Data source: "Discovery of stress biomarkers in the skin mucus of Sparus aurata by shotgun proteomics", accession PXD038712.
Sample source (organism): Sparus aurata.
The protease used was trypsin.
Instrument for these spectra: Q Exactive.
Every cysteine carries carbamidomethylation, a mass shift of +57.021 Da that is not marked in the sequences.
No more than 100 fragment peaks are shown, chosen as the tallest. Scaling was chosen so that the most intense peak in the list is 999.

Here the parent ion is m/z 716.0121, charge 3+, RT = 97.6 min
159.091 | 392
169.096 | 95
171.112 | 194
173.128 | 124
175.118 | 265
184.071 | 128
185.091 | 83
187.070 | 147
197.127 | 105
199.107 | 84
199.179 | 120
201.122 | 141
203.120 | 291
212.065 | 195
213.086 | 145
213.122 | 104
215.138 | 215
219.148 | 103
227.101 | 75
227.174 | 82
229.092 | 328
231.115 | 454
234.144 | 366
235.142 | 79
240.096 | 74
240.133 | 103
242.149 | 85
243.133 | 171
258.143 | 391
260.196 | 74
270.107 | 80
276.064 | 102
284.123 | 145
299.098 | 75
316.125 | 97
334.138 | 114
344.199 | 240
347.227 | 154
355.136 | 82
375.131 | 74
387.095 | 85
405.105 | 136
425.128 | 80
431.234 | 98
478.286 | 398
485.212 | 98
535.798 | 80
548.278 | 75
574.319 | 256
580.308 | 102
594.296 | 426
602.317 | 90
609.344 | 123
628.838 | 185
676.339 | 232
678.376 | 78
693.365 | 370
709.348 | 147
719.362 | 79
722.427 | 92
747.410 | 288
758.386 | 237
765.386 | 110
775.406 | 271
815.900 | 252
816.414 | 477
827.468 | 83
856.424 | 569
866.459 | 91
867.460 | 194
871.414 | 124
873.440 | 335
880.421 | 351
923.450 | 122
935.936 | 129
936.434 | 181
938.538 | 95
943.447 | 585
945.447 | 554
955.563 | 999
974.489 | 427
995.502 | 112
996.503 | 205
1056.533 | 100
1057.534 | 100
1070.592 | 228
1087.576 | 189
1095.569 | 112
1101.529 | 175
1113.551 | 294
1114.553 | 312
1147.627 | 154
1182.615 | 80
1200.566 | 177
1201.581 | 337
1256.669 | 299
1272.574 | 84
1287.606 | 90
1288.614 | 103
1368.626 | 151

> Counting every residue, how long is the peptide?
18 amino acid residues.

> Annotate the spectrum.
234.144 → y2 +SK
347.227 → y3 +I
955.563 → y8
478.286 → y8^2
1070.592 → y9 +D
535.798 → y9^2
1256.669 → y10 +W
628.838 → y10^2
678.376 → y11^2 +V
758.386 → y12^2 +C
815.900 → y13^2 +D
880.421 → y14^2 +E
258.143 → b3 +SGL
938.538 → y8-NH3
871.414 → y14-H2O^2
935.936 → y15-H2O^2
936.434 → y15-NH3^2
240.133 → b3-H2O
375.131 → int DCV
387.095 → int EDC-H2O
405.105 → int EDC
609.344 → int PNRIQ
722.427 → int PNRIQI
159.091 → W immonium

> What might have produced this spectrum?
SGLEEDCVWDPNRIQISK (confidence 99%)

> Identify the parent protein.
PARP catalytic domain-containing protein (A0A671XHZ7), residues 127 to 144.

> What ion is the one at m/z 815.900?
Ion: y13^2. m/z: 815.900. Corresponds to the last 13 residues (DCVWDPNRIQISK), charge 2+.

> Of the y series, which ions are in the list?
y2, y3, y8, y9, y10, y11, y12, y13 and y14.

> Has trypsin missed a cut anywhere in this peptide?
1, C-terminal to R13.